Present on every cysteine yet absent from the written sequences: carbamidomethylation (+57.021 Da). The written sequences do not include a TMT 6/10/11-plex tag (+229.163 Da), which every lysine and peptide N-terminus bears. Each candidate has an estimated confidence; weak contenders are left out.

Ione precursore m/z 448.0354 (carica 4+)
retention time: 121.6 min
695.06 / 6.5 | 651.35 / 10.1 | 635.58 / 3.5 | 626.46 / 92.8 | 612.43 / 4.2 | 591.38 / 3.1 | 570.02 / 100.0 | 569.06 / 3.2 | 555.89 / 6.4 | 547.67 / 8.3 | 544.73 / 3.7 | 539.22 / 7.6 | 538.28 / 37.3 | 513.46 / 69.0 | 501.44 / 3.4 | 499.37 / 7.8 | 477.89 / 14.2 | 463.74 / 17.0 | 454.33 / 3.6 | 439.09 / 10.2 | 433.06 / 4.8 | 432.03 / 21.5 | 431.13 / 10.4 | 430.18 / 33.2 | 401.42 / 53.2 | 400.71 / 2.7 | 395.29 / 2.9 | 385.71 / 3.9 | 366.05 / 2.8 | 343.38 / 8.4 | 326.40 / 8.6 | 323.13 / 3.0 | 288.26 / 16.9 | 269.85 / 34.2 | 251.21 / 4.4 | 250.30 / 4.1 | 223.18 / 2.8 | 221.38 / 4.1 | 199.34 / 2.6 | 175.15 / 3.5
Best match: IRPVMQALLHIIR
Estimated probability: 99%
PTMs: only the fixed ones
Chemical formula: C79[13C]4H146N23[15N]O17S
Matched intensity: 77%
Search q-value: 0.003
Protein: Importin-7 (IPO7, O95373)
Protein positions: 539-551
Specificity: one end was not made by the enzyme
Stretches of unproven order: P3-V4, M5-Q6
Matched peaks: 175.15 = y1 | 269.85 = y4++ | 288.26 = y2 | 326.40 = y5++ | 343.38 = b1 | 401.42 = y3 | 463.74 = b10+++ | 477.89 = b6++ | 499.37 = b2 | 513.46 = b7++ | 538.28 = y4 | 539.22 = y4 isotope | 547.67 = y9++ | 570.02 = b8++ | 626.46 = b9++ | 651.35 = y5 | 695.06 = b10++

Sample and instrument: In terms of species, the sample is from Homo sapiens. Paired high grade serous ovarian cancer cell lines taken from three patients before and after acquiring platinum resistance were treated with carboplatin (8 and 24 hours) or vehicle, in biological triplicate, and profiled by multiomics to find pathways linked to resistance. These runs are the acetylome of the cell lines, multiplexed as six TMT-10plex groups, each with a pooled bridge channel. Sample conditions: material: cells; health: high grade serous ovarian cancer; extract: acetyl-lysine peptide enrichment (acetylome); multiplexed conditions: cell line pairs (platinum-sensitive and resistant), carboplatin 8 h, 24 h or vehicle, plus bridge channel. The peptides result from digestion with trypsin. Mass spectrometer: Orbitrap Fusion. Fragmentation method: CID. Fragment masses are of low resolution, good to about 0.5 m/z.